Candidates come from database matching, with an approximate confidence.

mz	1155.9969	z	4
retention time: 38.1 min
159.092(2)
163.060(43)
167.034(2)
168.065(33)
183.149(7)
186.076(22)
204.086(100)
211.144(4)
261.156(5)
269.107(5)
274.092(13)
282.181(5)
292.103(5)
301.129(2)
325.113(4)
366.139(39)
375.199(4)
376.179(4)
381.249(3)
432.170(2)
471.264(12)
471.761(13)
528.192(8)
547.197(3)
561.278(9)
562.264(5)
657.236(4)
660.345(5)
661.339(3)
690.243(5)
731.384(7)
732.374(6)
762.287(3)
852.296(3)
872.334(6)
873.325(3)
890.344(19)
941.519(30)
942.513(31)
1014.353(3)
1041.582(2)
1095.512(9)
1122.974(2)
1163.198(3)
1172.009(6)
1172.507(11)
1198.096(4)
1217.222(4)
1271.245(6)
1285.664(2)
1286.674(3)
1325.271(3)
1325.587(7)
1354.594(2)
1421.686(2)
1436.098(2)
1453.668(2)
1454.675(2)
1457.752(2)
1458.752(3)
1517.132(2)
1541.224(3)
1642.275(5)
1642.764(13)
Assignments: no assignments
Best candidate: unknown
Neutral mass: 4619.958 Da

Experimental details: enzyme=trypsin. Fragmentation | HCD.